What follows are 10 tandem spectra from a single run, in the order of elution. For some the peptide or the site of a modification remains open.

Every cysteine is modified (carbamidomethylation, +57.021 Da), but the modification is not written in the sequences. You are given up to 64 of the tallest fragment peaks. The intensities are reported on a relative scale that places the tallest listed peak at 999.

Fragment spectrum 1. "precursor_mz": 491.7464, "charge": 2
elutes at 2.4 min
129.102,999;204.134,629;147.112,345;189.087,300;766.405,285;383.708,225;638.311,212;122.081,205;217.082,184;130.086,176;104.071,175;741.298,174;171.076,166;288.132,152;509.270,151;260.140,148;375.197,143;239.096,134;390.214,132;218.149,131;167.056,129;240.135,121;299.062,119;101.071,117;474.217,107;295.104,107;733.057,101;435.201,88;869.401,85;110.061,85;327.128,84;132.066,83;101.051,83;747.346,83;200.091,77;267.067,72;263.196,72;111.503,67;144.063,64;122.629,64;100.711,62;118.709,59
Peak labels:
101.071  immonium Q
129.102  y1-H2O
130.086  y1-NH3
147.112  y1
189.087  a2
217.082  b2
375.197  y6-NH3^2
383.708  y6^2
474.217  b4
509.270  y4
766.405  y6
Rank 1: SEEKQFSK
Estimated confidence: 0.30

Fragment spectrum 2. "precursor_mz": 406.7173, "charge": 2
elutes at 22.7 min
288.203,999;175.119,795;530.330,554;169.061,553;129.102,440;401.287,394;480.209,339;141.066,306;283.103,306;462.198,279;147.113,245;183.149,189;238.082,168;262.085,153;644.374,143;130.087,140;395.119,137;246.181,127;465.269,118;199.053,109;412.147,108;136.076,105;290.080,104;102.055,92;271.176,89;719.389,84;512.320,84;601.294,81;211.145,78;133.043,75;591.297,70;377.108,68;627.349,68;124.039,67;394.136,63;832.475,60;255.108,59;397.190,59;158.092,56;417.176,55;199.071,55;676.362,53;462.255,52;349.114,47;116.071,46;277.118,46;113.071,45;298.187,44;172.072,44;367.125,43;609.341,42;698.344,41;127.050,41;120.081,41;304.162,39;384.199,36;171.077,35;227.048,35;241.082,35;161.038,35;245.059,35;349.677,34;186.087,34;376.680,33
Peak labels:
102.055  immonium E
141.066  a2
158.092  y1-NH3
169.061  b2
175.119  y1
255.108  a3
283.103  b3
304.162  y2
512.320  y4-H2O
530.330  y4
627.349  y5-NH3
644.374  y5
Rank 1: [Gln->pyro-Glu]-QGNLLER
Estimated confidence: 0.35

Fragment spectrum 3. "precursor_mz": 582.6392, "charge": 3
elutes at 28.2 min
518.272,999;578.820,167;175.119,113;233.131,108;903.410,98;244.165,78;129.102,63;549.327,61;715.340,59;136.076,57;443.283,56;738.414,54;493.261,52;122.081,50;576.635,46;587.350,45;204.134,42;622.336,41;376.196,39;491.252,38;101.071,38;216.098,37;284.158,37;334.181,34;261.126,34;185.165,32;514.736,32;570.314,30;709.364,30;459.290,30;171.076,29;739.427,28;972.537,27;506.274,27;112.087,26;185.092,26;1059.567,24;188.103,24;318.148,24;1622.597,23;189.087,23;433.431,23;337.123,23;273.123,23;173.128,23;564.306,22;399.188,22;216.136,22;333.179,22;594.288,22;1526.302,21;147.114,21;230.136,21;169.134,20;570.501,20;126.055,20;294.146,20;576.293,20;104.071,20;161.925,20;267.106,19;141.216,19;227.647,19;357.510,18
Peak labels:
101.071  a1
129.102  y1-H2O
147.114  y1
188.103  a2
216.098  b2
244.165  y2
399.188  b4-NH3
459.290  y4
570.314  y5-NH3
576.635  precursor-H2O^3
578.820  y11^2
587.350  y5
622.336  y12^2
709.364  y14^2
972.537  y9
1059.567  y10
Rank 1: QSLSSSPSGNTLQSKPK
Estimated confidence: 0.99

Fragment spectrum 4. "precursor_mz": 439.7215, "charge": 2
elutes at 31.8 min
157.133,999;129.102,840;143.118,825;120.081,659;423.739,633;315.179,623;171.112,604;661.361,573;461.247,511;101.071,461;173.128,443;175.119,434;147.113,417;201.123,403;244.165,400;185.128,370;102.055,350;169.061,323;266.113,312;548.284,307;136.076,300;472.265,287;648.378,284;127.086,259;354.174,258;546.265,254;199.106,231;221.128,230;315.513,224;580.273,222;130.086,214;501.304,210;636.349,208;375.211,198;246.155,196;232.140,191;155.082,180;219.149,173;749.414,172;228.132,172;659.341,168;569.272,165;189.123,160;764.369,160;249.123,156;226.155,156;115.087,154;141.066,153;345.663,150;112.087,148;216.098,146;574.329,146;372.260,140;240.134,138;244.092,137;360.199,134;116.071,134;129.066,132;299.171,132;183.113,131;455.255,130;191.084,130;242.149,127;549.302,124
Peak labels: nothing assigned
Rank 1: no reliable match

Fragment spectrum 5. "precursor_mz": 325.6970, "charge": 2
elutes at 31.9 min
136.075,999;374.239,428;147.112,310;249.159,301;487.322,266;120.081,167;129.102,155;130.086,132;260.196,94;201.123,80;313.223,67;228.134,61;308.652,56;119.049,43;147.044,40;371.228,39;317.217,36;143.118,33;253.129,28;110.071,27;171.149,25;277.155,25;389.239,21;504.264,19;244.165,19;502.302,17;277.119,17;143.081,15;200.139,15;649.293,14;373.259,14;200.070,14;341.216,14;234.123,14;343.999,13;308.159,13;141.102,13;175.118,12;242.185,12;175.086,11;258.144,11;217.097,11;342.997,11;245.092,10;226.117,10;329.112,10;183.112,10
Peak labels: nothing assigned
Rank 1: no confident match

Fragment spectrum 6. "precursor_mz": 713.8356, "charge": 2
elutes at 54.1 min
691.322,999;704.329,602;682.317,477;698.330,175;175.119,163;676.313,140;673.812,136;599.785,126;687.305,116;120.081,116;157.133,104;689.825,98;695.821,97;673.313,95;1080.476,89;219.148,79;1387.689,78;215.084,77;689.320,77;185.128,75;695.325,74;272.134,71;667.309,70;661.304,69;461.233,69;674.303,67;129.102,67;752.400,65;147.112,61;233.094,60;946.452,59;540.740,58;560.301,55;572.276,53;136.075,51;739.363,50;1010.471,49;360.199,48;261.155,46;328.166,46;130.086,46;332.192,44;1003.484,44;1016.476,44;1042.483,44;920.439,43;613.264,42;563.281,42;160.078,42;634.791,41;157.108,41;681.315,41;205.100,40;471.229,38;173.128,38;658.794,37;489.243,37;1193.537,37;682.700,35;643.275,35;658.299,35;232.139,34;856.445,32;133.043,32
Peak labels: nothing assigned
Rank 1: no confident match

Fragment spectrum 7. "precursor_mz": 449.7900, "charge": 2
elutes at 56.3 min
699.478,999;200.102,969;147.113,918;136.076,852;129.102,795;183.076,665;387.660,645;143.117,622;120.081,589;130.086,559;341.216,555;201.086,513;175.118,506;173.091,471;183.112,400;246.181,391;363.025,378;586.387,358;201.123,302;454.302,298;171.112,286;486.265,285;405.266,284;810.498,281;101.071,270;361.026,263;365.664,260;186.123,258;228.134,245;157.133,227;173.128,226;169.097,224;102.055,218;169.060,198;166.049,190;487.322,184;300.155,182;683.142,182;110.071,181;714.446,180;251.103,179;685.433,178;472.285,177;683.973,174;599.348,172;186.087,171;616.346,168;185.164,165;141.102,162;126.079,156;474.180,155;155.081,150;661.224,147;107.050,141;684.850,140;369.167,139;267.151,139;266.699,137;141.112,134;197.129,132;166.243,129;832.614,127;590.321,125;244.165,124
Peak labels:
101.071  immonium Q
129.102  y1-H2O
130.086  y1-NH3
147.113  y1
183.076  b2-NH3
200.102  b2
244.165  y4^2
246.181  y2
341.216  internal QLV
454.302  internal LVQL
487.322  y4
586.387  y5
699.478  y6
810.498  y7-NH3
Rank 1: AQLVQLVK
Estimated confidence: 0.80

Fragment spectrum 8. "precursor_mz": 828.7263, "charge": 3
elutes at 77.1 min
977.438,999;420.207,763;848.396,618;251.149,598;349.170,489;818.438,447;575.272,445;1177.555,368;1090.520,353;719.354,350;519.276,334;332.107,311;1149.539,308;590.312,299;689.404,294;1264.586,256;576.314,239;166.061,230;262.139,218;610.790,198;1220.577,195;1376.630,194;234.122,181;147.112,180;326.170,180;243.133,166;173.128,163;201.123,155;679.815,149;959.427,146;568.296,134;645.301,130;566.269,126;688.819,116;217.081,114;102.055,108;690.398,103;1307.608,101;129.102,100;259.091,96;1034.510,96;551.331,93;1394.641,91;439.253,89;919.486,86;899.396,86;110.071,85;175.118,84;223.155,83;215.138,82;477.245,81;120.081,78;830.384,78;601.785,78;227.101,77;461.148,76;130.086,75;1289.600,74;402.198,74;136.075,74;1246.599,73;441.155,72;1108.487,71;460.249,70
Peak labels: nothing assigned
Rank 1: unknown

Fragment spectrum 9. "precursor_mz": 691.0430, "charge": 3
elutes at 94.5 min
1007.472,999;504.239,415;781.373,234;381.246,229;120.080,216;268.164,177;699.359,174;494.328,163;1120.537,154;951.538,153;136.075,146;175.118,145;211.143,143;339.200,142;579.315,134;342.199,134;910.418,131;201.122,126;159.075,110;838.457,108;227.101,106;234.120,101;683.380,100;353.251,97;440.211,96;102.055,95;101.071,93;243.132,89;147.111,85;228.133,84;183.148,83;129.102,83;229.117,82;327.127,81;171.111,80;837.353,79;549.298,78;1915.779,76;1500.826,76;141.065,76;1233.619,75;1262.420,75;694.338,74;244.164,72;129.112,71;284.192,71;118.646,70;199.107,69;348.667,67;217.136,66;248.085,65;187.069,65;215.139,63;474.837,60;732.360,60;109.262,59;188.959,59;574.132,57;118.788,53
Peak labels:
101.071  immonium Q
102.055  immonium E
129.112  immonium R
136.075  immonium Y
141.065  b2-H2O
159.075  b2
171.111  internal GL
175.118  y1
183.148  internal LP-CO
187.069  internal EG
199.107  internal PE-CO
201.122  internal DL-CO
211.143  internal LP
227.101  internal PE
229.117  internal DL
268.164  internal GLP
284.192  internal LGI
327.127  b4-H2O
381.246  internal GLPL
440.211  b5-H2O
494.328  internal PLGII
504.239  y8^2
579.315  y4
694.338  y5
781.373  y6
838.457  b9
910.418  y7
951.538  b10
1007.472  y8
1120.537  y9
1233.619  y10
Rank 1: GTEGLPLGIIIPESDLYQR
Estimated confidence: 0.99

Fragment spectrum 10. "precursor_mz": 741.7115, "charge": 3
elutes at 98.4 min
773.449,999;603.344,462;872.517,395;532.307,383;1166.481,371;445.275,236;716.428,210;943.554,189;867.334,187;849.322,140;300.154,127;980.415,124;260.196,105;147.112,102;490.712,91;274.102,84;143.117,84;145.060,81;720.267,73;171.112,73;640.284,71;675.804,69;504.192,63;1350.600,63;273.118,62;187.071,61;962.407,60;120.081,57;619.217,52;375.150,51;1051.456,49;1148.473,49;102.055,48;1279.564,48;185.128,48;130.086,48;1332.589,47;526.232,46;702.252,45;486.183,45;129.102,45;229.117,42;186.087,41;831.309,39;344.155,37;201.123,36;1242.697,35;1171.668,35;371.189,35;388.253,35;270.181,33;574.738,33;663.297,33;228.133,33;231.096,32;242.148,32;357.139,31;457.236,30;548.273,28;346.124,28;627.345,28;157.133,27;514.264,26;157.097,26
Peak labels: nothing assigned
Rank 1: no peptide assigned

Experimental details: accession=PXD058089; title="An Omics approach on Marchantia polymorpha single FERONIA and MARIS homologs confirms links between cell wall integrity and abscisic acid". Species of origin: Marchantia polymorpha. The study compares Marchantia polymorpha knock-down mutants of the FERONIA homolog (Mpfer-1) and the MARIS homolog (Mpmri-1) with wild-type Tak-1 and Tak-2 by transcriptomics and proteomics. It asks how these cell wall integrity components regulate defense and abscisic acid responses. Experimental condition: run type: fraction series; material: thallus with rhizoids; pooled conditions: Tak-1, Tak-2, Mpfer-1, Mpmri-1; extract: strong cation exchange fractionation; fraction: SCX fraction 6. The peptides result from digestion with trypsin. Instrument used: Q Exactive Plus. Fragmentation used: HCD.